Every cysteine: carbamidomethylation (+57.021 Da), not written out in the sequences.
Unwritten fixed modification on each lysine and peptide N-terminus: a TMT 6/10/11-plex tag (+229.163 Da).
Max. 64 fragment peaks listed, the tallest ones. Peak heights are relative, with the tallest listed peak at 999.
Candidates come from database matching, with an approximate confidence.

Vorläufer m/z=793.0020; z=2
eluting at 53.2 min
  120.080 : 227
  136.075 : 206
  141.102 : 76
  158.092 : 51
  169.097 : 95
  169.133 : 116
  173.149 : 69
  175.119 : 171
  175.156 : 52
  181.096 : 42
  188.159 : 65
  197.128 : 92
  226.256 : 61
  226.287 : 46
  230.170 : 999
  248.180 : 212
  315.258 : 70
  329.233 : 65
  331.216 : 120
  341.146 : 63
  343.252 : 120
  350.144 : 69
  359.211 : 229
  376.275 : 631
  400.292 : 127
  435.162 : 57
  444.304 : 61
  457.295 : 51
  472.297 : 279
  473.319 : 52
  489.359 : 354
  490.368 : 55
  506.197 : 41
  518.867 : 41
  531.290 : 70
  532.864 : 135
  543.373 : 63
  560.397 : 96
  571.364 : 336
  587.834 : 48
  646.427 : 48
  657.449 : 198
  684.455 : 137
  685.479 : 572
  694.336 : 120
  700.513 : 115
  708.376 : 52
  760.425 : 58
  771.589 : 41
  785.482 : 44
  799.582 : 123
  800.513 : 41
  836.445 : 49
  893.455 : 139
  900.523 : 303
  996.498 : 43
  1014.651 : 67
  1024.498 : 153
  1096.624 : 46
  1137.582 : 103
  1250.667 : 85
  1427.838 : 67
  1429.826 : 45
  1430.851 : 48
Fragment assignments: 376.275 is y1 +K | 489.359 is y2 +I | 685.479 is y4 +PV | 800.513 is y5 +D | 1014.651 is y7 +IT | 359.211 is b1 +E | 472.297 is b2 +L | 571.364 is b3 +V | 684.455 is b4 +I | 785.482 is b5 +T | 900.523 is b6 +D | 331.216 is a1 | 444.304 is a2 | 543.373 is a3 | 230.170 is whole tag
Suggested sequence: ELVITDPVIK
Conf.: 0.99
Alternative assignments: none found
PTMs: only the fixed ones
Formula: C68[13C]8H131N13[15N]2O20
Calculated mass: 1583.9904 Da
Protein: Arginine-glutamic acid dipeptide repeats protein (RERE, Q9P2R6)
Protein positions: 214-223
Precursor neutral mass: 1583.989 Da
Order not fixed by the main ion series: P7-V8

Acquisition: The biological material was derived from Homo sapiens. Experimental condition: strain: SaOS-2; material: osteosarcoma cells; tmt mix: MST4 overexpression and empty vector control, three replicates each. Peptides were produced with trypsin as the protease. Mass spectrometer: Orbitrap Fusion. Fragmentation method: HCD.